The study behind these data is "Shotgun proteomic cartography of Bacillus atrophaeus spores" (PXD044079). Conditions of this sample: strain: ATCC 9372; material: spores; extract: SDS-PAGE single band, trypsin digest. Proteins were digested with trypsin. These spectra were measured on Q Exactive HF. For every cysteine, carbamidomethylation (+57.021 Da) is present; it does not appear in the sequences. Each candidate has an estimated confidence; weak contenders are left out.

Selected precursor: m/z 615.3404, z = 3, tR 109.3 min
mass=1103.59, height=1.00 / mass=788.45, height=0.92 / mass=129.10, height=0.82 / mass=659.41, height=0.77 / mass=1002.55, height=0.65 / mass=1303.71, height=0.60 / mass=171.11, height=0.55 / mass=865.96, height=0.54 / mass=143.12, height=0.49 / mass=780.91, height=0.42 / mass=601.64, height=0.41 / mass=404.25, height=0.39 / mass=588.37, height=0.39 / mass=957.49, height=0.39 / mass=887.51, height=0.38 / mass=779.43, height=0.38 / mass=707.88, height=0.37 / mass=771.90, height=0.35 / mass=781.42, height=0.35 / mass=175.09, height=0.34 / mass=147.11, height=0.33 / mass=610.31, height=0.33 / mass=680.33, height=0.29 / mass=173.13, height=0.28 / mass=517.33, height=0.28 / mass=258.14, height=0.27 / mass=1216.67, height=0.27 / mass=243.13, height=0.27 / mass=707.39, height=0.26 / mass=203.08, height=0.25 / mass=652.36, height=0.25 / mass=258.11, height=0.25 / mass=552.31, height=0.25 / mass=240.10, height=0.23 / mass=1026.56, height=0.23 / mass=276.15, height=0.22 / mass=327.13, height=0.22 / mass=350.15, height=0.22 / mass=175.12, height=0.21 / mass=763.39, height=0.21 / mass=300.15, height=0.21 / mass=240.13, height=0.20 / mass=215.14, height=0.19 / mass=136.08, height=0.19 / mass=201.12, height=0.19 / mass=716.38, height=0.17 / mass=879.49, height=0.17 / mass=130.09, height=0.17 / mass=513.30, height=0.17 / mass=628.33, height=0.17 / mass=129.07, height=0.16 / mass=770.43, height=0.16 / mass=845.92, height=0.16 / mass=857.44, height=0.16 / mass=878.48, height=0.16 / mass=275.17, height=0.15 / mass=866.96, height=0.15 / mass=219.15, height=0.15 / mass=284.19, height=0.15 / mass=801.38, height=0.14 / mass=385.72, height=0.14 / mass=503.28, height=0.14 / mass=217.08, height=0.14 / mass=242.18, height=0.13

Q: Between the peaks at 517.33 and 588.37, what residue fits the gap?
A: For a gap of 71.04, the match is alanine (A), with residue mass 71.04.

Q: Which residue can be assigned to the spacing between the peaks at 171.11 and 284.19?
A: gap=113.08; residue=leucine or isoleucine (L/I); residue mass=113.08

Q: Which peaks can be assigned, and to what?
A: y1 (147.11) | y2 (276.15) | y3 (404.25) | y4 (517.33) | y5 (588.37) | y6 (659.41) | y7 (788.45) | y8 (887.51) | y9 (1002.55) | y10 (1103.59) | y10^2 (552.31) | y11 (1216.67) | y12 (1303.71) | y12^2 (652.36) | y13^2 (716.38) | y14^2 (780.91) | y16^2 (865.96) | b2 (171.11) | b3 (284.19) | b6 (628.33) | b9 (957.49) | y1-18 (129.10) | y1-17 (130.09) | y2-18 (258.14) | y7-18 (770.43) | y7-18^2 (385.72) | y13-18^2 (707.39) | y13-17^2 (707.88) | y14-18^2 (771.90) | y16-17^2 (857.44) | b6-18 (610.31) | a2 (143.12) | int. SL-28 (173.13) | int. SL (201.12) | int. LT (215.14) | int. TD (217.08) | int. EQ-18 (240.10) | int. LK (242.18) | int. IE (243.13) | int. EQ (258.11) | int. GIE (300.15)

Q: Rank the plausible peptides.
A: IGIEQSLTDVEAALKEK
Match probability: 99%

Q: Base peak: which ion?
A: The peak at m/z 1103.59 is y10: the last 10 residues (TDVEAALKEK), charge 1+.